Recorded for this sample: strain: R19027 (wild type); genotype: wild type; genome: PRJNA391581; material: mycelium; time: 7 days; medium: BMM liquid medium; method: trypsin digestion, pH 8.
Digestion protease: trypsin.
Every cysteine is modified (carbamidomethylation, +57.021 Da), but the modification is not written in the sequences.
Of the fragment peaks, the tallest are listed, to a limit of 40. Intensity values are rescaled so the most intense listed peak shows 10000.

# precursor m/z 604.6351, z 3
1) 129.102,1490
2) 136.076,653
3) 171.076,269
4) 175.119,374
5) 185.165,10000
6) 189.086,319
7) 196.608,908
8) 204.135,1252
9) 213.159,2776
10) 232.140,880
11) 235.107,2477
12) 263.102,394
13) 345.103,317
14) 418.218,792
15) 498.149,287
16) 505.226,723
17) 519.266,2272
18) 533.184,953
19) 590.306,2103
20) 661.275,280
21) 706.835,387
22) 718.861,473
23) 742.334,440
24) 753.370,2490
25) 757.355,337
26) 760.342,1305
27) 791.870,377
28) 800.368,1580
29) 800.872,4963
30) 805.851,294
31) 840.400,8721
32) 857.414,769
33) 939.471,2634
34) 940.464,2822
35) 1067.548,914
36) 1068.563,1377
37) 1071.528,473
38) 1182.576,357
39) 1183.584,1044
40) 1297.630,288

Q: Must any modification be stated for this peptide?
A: No.

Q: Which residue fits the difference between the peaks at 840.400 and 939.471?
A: For a gap of 99.071, the match is valine (V), with residue mass 99.068.

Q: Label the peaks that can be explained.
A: 136.076 is immonium Y; 171.076 is int(ST-H2O); 175.119 is y1; 185.165 is a2; 189.086 is int(ST); 213.159 is b2; 232.140 is y2; 235.107 is int(YA); 345.103 is int(DND); 418.218 is y3; 519.266 is y4; 590.306 is y5; 753.370 is y6; 791.870 is y14-NH3^2; 800.368 is y14^2; 840.400 is y7; 939.471 is y8; 1067.548 is y9; 1182.576 is y10

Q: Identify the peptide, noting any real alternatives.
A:
1. VLSTDNDKVSYATWGR (confidence 0.99)

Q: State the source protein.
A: Eukaryotic translation initiation factor 3 subunit E (INT6, A0A8S9A3I4), residues 173 to 188.